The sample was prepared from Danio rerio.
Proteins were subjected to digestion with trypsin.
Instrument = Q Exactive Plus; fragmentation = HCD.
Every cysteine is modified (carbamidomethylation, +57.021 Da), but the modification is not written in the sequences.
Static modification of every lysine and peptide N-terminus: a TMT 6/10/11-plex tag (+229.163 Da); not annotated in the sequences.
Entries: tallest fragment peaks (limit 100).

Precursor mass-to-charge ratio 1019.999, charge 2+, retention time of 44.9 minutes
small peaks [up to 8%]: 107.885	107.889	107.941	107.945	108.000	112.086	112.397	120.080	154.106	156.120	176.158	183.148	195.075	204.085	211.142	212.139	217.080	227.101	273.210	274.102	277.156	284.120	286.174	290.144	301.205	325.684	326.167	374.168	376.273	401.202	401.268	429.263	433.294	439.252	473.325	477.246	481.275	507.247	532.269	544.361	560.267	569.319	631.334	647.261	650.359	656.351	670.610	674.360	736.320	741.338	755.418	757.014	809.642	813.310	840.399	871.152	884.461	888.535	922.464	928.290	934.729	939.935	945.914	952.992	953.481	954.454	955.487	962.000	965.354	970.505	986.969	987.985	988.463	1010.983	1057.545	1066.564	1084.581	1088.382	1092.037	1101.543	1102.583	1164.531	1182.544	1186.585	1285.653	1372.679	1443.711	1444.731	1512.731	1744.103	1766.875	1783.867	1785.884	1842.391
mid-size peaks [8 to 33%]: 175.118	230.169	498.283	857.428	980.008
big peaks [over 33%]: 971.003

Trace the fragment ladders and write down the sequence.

Neutral precursor mass: 2037.983 Da, from m/z 1019.999 at charge 2+.

y series, read from the C-terminus, beginning at water plus a proton (19.018):
y1 175.118: +156.100 = R
y2 290.144: +115.026 = D
y4 532.269: +242.125 = a gap, perhaps E + L/I
y5 631.334: +99.065 = V
y7 857.428: +226.094 = a gap, perhaps E + P
y8 970.505: +113.077 = L/I
y9 1057.545: +87.040 = S
y10 1186.585: +129.040 = E
y11 1285.653: +99.068 = V
y12 1372.679: +87.026 = S
y13 1443.711: +71.032 = A
From the final y ion to the full peptide (MH+): 595.28 = an unassigned stretch

b ladder from the N-terminus, baseline proton = 1.007:
b1 301.205: +300.198 = A with the terminal +229.16
b2 429.263: +128.058 = Q
b(n) 1182.544: +753.281 = an unassigned stretch

Joining the ladders at b 429.263 and y 1443.711: 167.02 = S(+79.97)

So far the sequence reads AQS[Phospho]ASVESL<226.094>V<242.125>DR, with masses in place of the unread parts. Leu and Ile weigh the same, so both are written L.

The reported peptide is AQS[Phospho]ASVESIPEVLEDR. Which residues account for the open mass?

PE weighs 226.095, for the gap of 226.094.
LE weighs 242.127, for the gap of 242.125.
The whole peptide comes to 2037.982 Da, against 2037.983 measured.

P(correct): 99%
Peak identities: y(1) at 175.118 | y(2) at 290.144 | y(4) at 532.269 | y(5) at 631.334 | y(7) at 857.428 | y(8) at 970.505 | y(9) at 1057.545 | y(10) at 1186.585 | y(11) at 1285.653 | y(12) at 1372.679 | y(13) at 1443.711 | b(1) at 301.205 | b(2) at 429.263 | b(9) at 1182.544 | y(7)-NH3 at 840.399 | y(8)-NH3 at 953.481 | y(8)-NH3²⁺ at 477.246 | y(14)-H3PO4 at 1512.731 | b(3)-H3PO4 at 498.283 | b(4)-H3PO4 at 569.319 | b(5)-H3PO4 at 656.351 | b(5)-H2O at 736.320 | b(6)-H3PO4 at 755.418 | b(7)-H3PO4 at 884.461 | b(9)-H3PO4 at 1084.581 | b(9)-H2O at 1164.531 | b(15)-H3PO4 at 1766.875 | a(1) at 273.210 | a(2) at 401.268 | precursor-H3PO4²⁺ at 971.003 | precursor-H2O²⁺ at 1010.983 | int IP-CO at 183.148 | int IP at 211.142 | int ES at 217.080 | int PE at 227.101 | int PEV at 326.167 | int IPEV at 439.252 | Imm-R-NH3 at 112.086 | cleaved tag at 230.169